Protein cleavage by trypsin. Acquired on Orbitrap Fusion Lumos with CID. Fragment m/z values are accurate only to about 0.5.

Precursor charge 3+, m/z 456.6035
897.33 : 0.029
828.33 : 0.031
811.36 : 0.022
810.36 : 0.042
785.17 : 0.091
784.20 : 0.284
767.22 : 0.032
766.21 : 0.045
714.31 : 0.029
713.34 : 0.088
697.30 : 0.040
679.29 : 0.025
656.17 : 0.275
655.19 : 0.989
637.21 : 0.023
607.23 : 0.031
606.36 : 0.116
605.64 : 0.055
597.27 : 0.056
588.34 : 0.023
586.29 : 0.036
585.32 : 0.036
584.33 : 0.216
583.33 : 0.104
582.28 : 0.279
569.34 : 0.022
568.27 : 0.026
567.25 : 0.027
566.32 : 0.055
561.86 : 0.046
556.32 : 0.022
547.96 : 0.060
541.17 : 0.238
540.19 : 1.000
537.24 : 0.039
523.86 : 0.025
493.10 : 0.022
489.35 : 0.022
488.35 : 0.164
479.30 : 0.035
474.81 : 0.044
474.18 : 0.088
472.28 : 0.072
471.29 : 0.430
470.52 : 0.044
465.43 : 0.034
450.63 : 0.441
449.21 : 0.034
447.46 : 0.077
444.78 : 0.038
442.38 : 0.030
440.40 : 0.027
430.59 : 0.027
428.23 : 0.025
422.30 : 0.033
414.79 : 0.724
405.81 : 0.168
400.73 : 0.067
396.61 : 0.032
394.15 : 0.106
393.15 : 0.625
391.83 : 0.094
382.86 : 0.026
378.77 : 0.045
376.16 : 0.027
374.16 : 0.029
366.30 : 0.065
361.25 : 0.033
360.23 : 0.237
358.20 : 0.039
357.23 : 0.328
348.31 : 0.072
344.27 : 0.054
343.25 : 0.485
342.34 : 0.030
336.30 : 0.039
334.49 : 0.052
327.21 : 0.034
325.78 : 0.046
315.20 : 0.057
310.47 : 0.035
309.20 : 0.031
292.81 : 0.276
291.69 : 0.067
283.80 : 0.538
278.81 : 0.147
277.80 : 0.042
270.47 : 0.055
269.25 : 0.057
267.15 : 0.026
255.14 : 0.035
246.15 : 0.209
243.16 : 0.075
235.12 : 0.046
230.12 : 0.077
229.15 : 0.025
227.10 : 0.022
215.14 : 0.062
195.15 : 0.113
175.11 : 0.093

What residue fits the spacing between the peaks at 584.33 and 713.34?
That is a gap of 129.01, so it matches glutamate (E) (residue mass 129.04).

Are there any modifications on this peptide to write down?
Yes, the following: a TMT 6/10/11-plex tag on K2.

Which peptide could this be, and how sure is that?
1) LK[+229.1629]LEDFFAR: 0.99

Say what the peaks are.
175.11 is y1; 246.15 is y2; 292.81 is b3^2; 357.23 is b4^2; 393.15 is y3; 394.15 is y3 iso1; 405.81 is b5-H2O^2; 414.79 is b5^2; 450.63 is prec-H2O^3; 471.29 is b2; 472.28 is b2 iso1; 488.35 is b6^2; 540.19 is y4; 541.17 is y4 iso1; 556.32 is a3; 566.32 is b3-H2O; 567.25 is b3-H2O iso1; 584.33 is b3; 585.32 is b3 iso1; 655.19 is y5; 656.17 is y5 iso1; 713.34 is b4; 714.31 is b4 iso1; 784.20 is y6; 785.17 is y6 iso1; 828.33 is b5; 897.33 is y7

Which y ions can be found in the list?
y1, y2, y3, y4, y5, y6 and y7.